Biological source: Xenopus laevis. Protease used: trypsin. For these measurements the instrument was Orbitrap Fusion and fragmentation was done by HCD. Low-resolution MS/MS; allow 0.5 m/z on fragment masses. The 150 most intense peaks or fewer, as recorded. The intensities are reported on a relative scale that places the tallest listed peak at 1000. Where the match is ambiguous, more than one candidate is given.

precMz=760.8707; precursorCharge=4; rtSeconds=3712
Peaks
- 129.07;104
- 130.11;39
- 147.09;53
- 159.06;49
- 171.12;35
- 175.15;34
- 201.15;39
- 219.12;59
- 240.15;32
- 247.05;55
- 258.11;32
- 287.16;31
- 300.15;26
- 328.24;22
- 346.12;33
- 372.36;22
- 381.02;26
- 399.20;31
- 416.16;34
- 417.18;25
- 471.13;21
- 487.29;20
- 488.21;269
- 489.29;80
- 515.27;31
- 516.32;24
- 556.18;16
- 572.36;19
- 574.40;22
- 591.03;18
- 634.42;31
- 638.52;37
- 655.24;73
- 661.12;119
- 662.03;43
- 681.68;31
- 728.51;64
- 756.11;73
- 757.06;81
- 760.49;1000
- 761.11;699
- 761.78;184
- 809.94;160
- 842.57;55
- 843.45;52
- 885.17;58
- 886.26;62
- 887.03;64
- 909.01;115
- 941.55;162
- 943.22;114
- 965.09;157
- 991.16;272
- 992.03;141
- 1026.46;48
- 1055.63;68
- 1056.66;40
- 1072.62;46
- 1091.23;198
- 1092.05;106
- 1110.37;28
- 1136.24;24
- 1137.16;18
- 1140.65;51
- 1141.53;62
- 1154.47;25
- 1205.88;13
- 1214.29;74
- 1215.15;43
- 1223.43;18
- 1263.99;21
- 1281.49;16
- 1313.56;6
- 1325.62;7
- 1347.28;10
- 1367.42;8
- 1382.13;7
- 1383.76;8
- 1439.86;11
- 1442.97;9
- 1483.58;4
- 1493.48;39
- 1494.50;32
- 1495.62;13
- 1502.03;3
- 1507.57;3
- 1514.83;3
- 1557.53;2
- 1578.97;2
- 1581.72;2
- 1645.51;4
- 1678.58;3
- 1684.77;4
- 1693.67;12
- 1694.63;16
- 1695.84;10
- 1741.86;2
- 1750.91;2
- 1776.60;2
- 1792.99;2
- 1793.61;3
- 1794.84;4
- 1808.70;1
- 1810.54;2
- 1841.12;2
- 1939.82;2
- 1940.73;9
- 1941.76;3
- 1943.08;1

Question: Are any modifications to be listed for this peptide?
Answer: No modifications to list.

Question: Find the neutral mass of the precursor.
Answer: It comes to 3039.454 Da, via (m/z − 1.00728) × 4.

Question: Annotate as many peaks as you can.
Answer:
175.15	y1 +R
488.21	y4 +PSE
885.17	y14++
991.16	y16++ +PD
661.12	y16+++
1055.63	y17++ +E
1091.23	y18++ +A
1140.65	y19++ +V
1214.29	y20++ +F
809.94	y20+++
1263.99	y21++ +V
1313.56	y22++ +V
159.06	b2 +TG
416.16	b4 +QE
515.27	b5 +V
258.11	b5++
1325.62	b23++
471.13	y4-NH3
489.29	y4 13C

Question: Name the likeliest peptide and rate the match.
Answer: TGQEVVFVAEPDNKNTYRFELDPSER (confidence 99%)